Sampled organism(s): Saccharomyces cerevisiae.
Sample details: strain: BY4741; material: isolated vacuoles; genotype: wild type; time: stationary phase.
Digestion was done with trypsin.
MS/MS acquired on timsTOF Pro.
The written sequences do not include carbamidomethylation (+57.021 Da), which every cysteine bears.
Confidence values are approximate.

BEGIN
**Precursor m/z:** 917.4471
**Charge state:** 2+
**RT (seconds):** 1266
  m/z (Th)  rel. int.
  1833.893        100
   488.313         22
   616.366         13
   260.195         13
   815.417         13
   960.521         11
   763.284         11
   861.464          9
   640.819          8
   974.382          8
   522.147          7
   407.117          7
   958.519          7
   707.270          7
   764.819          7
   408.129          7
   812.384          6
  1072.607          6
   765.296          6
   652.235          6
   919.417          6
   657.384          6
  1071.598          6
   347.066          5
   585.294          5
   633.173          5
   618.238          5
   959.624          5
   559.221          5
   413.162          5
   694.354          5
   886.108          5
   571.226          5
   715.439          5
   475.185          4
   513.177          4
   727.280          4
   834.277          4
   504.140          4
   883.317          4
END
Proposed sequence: GM(ox)SDDLQIDNLQDIIK (confidence 99%)
Modified residues: oxidation on M2
Share of listed intensity explained: 31%
Bond coverage: 8 of 15
Source protein: Vacuolar protein sorting-associated protein 41 (VPS41, P38959)
Species: Saccharomyces cerevisiae
Precursor neutral mass: 1832.880 Da
Residues the ladder does not order: G1-M2, S3-D4, L6-Q7, D9-L11, D13-I14, I15-K16
Matched peaks: y2 260.195, b4 407.117, y4 488.313, b5-H2O 504.140, b5 522.147, y5 616.366, b7 763.284, y14^2 815.417, y8 958.519, b9-NH3 974.382, y9 1071.598, y9 13C 1072.607